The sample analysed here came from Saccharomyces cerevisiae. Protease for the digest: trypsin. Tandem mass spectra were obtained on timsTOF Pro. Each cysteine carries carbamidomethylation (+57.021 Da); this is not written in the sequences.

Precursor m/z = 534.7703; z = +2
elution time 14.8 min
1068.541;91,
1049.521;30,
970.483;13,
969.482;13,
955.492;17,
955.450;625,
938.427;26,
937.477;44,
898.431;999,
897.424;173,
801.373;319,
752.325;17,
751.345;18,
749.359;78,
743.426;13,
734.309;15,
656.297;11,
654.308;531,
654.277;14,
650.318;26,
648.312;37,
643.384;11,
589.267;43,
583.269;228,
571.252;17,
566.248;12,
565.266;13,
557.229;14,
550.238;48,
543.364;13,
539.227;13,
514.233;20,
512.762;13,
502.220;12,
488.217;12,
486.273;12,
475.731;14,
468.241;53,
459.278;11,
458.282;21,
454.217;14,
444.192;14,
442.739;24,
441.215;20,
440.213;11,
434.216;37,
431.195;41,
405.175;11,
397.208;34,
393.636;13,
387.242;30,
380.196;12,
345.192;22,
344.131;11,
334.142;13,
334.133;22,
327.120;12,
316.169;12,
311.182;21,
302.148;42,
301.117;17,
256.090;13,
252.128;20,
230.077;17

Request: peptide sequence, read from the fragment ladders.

The precursor at m/z 534.7703 with charge 2+ has a neutral mass of 1067.526 Da.

The y series is read from the C-terminus and starts from water plus a proton (19.018):
y? 397.208: +378.190 = a stretch that the mass alone does not identify
y? 468.241: +71.033 = A
y? 583.269: +115.028 = D
y? 654.308: +71.039 = A
y? 801.373: +147.065 = F
y? 898.431: +97.058 = P
y? 955.450: +57.019 = G
Beyond the last y ion, up to the whole peptide (MH+): 113.08 = L/I

These steps get as far as LGPFADA(378.190 Da), leaving the gaps open. L is written for L/I.

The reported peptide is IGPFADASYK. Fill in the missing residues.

378.190 Da is SYK, whose residues add up to 378.190.
Whole peptide: calculated 1067.529 Da, measured 1067.526.

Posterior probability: 0.99
What each peak is: [(302.148, "int. GPF"), (334.142, "int. FAD"), (397.208, "y3"), (405.175, "int. FADA"), (468.241, "y4"), (486.273, "b5"), (565.266, "y5-H2O"), (566.248, "y5-NH3"), (583.269, "y5"), (654.308, "y6"), (801.373, "y7"), (898.431, "y8"), (938.427, "y9-NH3"), (955.450, "y9"), (1068.541, "precursor")]